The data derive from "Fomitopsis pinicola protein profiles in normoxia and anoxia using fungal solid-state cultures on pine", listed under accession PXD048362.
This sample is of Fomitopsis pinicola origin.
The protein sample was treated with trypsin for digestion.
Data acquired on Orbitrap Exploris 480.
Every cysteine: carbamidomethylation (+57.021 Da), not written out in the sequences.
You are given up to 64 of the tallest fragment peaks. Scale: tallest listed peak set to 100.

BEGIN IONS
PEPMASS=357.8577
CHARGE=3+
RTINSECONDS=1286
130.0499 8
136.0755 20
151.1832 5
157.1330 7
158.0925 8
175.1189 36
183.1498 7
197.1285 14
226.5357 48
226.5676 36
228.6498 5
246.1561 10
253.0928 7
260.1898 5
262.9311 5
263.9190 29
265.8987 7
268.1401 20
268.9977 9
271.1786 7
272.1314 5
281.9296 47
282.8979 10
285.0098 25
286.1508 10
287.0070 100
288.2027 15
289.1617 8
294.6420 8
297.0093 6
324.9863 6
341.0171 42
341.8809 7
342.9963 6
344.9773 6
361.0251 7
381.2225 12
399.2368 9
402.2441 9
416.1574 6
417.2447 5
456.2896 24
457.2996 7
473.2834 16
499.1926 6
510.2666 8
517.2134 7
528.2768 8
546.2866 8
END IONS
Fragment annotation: immonium Y at 136.0755 | y1-NH3 at 158.0925 | y1 at 175.1189 | y4++ at 228.6498 | y2 at 246.1561 | b3 at 416.1574 | y4 at 456.2896 | b4-H2O at 499.1926
Top candidate: YDHTVPLAR (prob. 99%)
Molecular formula: C48H74N14O14
Calculated mass: 1070.5509 Da
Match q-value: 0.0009
Stretches of unproven order: Y1-H3, T4-V5, P6-L7
Probably co-isolated: ERLEEELR [z=3] - b2 at 286.1508 | y2 at 288.2027 | b3 at 399.2368 | y3 at 417.2447 | b4 at 528.2768 | y4 at 546.2866